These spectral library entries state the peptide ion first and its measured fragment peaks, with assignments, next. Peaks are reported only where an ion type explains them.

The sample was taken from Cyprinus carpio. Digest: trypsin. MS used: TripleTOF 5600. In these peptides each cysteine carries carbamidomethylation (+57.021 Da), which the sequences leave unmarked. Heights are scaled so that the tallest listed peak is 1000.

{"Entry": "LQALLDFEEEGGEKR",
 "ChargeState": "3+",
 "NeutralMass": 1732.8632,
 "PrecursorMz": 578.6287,
 "peak_list": [
  {"peak_mz": 225.119, "intensity": 456, "label": "b2-NH3"},
  {"peak_mz": 242.150, "intensity": 395, "label": "b2"},
  {"peak_mz": 303.215, "intensity": 333, "label": "y2"},
  {"peak_mz": 313.185, "intensity": 283, "label": "b3"},
  {"peak_mz": 546.294, "intensity": 284, "label": "y5"},
  {"peak_mz": 654.806, "intensity": 345, "label": "y11^2"},
  {"peak_mz": 675.344, "intensity": 1000, "label": "y6"},
  {"peak_mz": 746.859, "intensity": 395, "label": "y13^2"},
  {"peak_mz": 804.370, "intensity": 580, "label": "y7"},
  {"peak_mz": 933.426, "intensity": 580, "label": "y8"},
  {"peak_mz": 1042.524, "intensity": 359, "label": "b9-NH3"},
  {"peak_mz": 1080.498, "intensity": 342, "label": "y9"},
  {"peak_mz": 1195.510, "intensity": 395, "label": "y10"}
]}
Probability: 0.99

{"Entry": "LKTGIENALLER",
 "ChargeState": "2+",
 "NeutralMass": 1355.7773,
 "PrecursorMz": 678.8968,
 "peak_list": [
  {"peak_mz": 175.118, "intensity": 28, "label": "y1"},
  {"peak_mz": 225.162, "intensity": 18, "label": "b2-NH3"},
  {"peak_mz": 242.188, "intensity": 105, "label": "b2"},
  {"peak_mz": 243.134, "intensity": 10, "label": "internal IE"},
  {"peak_mz": 304.164, "intensity": 25, "label": "y2"},
  {"peak_mz": 325.228, "intensity": 14, "label": "b3-H2O"},
  {"peak_mz": 343.238, "intensity": 29, "label": "b3"},
  {"peak_mz": 417.248, "intensity": 35, "label": "y3"},
  {"peak_mz": 495.324, "intensity": 18, "label": "b5-H2O"},
  {"peak_mz": 530.330, "intensity": 20, "label": "y4"},
  {"peak_mz": 558.317, "intensity": 11, "label": "y10^2"},
  {"peak_mz": 601.369, "intensity": 51, "label": "y5"},
  {"peak_mz": 622.354, "intensity": 81, "label": "y11^2"},
  {"peak_mz": 669.895, "intensity": 73, "label": "prec-H2O^2"},
  {"peak_mz": 670.375, "intensity": 12, "label": "prec-NH3^2"},
  {"peak_mz": 715.416, "intensity": 99, "label": "y6"},
  {"peak_mz": 826.435, "intensity": 34, "label": "y7-H2O"},
  {"peak_mz": 844.455, "intensity": 227, "label": "y7"},
  {"peak_mz": 957.531, "intensity": 57, "label": "y8"},
  {"peak_mz": 1014.563, "intensity": 302, "label": "y9"},
  {"peak_mz": 1097.602, "intensity": 96, "label": "y10-H2O"},
  {"peak_mz": 1098.583, "intensity": 21, "label": "y10-NH3"},
  {"peak_mz": 1115.606, "intensity": 1000, "label": "y10"},
  {"peak_mz": 1225.681, "intensity": 14, "label": "y11-H2O"},
  {"peak_mz": 1243.693, "intensity": 14, "label": "y11"}
]}
Probability: 0.99